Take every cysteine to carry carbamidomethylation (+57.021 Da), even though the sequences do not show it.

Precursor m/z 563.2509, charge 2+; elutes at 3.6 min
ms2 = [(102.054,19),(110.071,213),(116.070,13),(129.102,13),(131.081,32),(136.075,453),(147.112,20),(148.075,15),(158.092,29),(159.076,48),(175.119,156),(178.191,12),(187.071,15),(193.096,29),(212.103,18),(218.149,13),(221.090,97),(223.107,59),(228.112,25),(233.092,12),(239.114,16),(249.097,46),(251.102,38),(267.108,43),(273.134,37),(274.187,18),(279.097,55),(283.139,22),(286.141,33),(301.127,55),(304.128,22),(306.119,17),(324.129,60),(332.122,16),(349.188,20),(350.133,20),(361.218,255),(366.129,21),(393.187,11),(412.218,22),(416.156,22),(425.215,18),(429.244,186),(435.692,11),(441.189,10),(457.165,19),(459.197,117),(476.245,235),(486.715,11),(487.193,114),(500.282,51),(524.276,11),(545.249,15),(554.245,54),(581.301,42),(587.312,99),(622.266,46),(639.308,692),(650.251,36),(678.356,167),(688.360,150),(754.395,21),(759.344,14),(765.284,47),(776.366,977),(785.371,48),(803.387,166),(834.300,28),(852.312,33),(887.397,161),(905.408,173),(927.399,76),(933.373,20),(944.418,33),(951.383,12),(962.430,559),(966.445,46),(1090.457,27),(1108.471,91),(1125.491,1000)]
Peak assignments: y1+ +R = 175.119, y2+ +V = 274.187, y3+ +S = 361.218, y4+ +D = 476.245, y5+ +Y = 639.308, y6+ +H = 776.366, y7+ +E = 905.408, y8+ +G = 962.430, b2+ +YG = 221.090, b3+ +E = 350.133, b4+ +H = 487.193, b5+ +Y = 650.251, b6+ +D = 765.284, b7+ +S = 852.312, b8+ +V = 951.383, y1-NH3+ = 158.092, y6-NH3+ = 759.344, y7-H2O+ = 887.397, y8-H2O+ = 944.418, b3-H2O+ = 332.122, b7-H2O+ = 834.300, b8-H2O+ = 933.373, a2+ = 193.096, a4+ = 459.197, prec-H2O++ = 554.245, prec+ = 1125.491, int GE-CO = 159.076, int GE = 187.071, int EH-CO = 239.114, int EH-H2O = 249.097, int YD-CO = 251.102, int EH = 267.108, int HY-CO = 273.134, int YD = 279.097, int HY = 301.127, int GEH-H2O = 306.119, int GEH = 324.129, int YDS = 366.129, int HYD = 416.156, E immonium = 102.054, H immonium = 110.071, Y immonium = 136.075
Likeliest peptide: YGEHYDSVR
ID confidence: high
PTMs: none
Elemental formula: C49H68N14O17
Calculated mass: 1124.4887 Da
Precursor mass error: -1.3 ppm
Explained intensity: 78%
Neutral mass: 1124.487 Da
Residues whose order the peaks leave open: none

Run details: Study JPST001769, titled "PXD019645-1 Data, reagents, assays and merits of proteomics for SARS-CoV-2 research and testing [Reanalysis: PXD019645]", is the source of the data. Proteins were subjected to digestion with trypsin. Instrument used: Orbitrap Fusion Lumos.